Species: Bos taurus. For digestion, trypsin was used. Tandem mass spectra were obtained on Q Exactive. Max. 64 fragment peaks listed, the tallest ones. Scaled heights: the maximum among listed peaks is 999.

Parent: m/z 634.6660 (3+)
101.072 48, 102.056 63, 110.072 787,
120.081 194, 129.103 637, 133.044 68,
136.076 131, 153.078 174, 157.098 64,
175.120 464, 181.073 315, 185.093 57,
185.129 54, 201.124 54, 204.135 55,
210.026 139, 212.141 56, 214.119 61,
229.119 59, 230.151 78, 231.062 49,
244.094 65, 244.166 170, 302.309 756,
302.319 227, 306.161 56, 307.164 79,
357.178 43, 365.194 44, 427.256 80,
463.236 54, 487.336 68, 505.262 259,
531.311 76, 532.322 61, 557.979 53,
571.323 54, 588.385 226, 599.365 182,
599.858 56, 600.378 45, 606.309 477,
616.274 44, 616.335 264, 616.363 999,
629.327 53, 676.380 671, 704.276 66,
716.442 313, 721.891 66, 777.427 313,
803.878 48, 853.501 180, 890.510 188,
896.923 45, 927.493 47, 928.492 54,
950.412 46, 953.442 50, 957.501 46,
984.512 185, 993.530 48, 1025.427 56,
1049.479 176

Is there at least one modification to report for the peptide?
Yes, it is modified: deamidation on N1.

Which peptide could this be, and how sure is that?
N(deam)DTKEDVFVHQTAIKR
Chance of being right: 98%
Alternative assignments: -

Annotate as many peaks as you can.
m/z 101.072: imm(Q)
m/z 102.056: imm(E)
m/z 110.072: imm(H)
m/z 120.081: imm(F)
m/z 175.120: y1
m/z 231.062: b2
m/z 365.194: VHQ internal
m/z 427.256: y7²⁺
m/z 487.336: y4
m/z 557.979: y14³⁺
m/z 588.385: y5
m/z 599.858: y10²⁺
m/z 704.276: b6
m/z 716.442: y6
m/z 721.891: y12²⁺
m/z 777.427: y13-NH3²⁺
m/z 853.501: y7
m/z 950.412: b8
m/z 1049.479: b9